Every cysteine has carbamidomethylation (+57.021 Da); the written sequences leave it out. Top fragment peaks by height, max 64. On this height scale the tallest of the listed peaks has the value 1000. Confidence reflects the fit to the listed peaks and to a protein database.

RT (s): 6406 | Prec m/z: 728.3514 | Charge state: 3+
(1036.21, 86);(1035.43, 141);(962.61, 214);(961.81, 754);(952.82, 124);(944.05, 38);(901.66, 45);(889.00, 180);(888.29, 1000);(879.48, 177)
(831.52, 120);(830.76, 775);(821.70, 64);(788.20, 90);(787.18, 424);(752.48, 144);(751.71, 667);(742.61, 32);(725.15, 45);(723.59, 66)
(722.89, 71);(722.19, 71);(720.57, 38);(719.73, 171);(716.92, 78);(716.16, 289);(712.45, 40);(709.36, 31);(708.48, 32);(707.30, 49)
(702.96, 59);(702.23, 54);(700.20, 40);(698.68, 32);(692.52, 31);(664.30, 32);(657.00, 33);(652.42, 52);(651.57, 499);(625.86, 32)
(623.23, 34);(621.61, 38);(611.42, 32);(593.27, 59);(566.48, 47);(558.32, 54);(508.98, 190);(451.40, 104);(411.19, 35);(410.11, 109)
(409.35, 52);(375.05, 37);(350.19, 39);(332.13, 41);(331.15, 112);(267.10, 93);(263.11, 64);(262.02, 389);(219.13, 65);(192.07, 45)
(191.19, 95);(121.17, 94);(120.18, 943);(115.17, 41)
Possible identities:
1. [Carbamyl]-AFFDSAAEGLDDLAGSIERR (confidence 0.80)
Annotation: 331.15 (y(2)) | 451.40 (y(8)(2+)) | 508.98 (y(9)(2+)) | 566.48 (y(10)(2+)) | 651.57 (y(12)(2+)) | 716.16 (y(13)(2+)) | 751.71 (y(14)(2+)) | 787.18 (y(15)(2+)) | 830.76 (y(16)(2+)) | 888.29 (y(17)(2+)) | 961.81 (y(18)(2+)) | 1035.43 (y(19)(2+)) | 115.17 (b(1)) | 262.02 (b(2)) | 952.82 (y(18)-H2O(2+) or y(18)-NH3(2+)) | 120.18 (F immonium)

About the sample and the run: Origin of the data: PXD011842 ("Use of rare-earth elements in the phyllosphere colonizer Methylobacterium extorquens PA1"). The sample comes from Methylorubrum extorquens PA1. Conditions of this sample: strain: PA1; material: bacterial cells; setting: in planta (Arabidopsis thaliana phyllosphere). The protease used was trypsin. Setup: Orbitrap Fusion, HCD. Expect fragment mass errors of up to 0.5 m/z.